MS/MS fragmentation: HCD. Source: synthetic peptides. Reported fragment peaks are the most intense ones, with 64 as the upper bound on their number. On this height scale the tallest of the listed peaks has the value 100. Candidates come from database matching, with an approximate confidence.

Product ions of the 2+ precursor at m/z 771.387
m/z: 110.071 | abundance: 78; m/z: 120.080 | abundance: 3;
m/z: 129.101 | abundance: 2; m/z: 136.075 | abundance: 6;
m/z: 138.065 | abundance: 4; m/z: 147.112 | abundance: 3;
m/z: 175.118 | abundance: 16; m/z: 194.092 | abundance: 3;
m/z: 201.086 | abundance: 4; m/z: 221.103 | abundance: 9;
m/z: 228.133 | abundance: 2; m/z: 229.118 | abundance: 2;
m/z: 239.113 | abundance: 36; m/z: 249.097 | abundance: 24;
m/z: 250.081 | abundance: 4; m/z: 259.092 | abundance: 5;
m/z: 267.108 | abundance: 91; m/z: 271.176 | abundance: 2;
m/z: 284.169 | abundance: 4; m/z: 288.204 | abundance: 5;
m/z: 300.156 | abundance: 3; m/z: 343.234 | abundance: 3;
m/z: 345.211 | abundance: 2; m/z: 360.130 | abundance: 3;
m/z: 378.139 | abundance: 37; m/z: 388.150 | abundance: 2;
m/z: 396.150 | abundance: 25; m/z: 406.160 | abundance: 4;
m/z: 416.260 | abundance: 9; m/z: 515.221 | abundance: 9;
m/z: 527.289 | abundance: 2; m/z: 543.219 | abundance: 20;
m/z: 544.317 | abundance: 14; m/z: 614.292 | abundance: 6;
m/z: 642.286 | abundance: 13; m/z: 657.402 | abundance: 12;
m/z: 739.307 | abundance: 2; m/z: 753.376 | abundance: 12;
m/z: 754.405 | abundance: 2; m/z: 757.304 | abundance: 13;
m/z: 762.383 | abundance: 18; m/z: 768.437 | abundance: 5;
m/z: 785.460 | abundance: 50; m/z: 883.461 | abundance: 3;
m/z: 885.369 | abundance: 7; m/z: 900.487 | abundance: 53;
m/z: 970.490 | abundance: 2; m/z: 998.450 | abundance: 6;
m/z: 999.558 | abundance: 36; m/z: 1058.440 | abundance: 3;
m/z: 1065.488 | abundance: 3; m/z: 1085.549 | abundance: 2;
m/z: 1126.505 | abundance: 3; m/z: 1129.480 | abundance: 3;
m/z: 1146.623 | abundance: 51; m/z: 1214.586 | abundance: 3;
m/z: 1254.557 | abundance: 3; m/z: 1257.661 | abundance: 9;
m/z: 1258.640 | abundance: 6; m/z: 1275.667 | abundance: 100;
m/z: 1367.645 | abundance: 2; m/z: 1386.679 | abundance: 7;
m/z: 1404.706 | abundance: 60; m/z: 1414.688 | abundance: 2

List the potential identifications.
HEEFVDQLQQIR, probability 99%

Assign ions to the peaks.
175.118: y1
288.204: y2
416.260: y3
544.317: y4
657.402: y5
785.460: y6
900.487: y7
999.558: y8
1146.623: y9
1275.667: y10
1404.706: y11
267.108: b2
396.150: b3
543.219: b4
642.286: b5
885.369: b7
998.450: b8
1126.505: b9
1367.645: b11
271.176: y2-NH3
527.289: y4-NH3
768.437: y6-NH3
883.461: y7-NH3
1257.661: y10-H2O
1258.640: y10-NH3
249.097: b2-H2O
378.139: b3-H2O
739.307: b6-H2O
239.113: a2
515.221: a4
614.292: a5
762.383: precursor-H2O++
259.092: int(EE)
388.150: int(EEF-H2O)
406.160: int(EEF)
110.071: imm H
120.080: imm F

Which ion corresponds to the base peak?
The ion at m/z 1275.667 is y10, corresponding to the last 10 residues (EFVDQLQQIR), charge 1+.